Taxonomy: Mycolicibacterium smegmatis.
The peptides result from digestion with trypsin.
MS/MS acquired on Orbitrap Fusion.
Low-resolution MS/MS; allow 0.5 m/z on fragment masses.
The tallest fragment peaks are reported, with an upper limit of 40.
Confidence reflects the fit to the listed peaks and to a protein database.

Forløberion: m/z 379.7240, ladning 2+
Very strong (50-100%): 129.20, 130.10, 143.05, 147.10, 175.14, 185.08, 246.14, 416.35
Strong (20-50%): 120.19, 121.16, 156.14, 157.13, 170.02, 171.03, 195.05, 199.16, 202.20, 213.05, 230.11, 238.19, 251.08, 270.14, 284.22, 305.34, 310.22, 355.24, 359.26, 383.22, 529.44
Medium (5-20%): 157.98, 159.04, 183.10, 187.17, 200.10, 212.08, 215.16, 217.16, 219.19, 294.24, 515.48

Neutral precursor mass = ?
The neutral mass is 757.433 Da, from (m/z − 1.00728) × 2.

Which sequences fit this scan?
DNLGLVK
Conf.: confident

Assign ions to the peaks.
129.20,y(1)-H2O
147.10,y(1)
202.20,a(2)
212.08,b(2)-H2O
213.05,b(2)-NH3
230.11,b(2)
246.14,y(2)
359.26,y(3)
383.22,b(4)-NH3
416.35,y(4)
529.44,y(5)

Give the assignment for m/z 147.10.
It is y(1) at m/z 147.10: the last residue (K), charge 1+.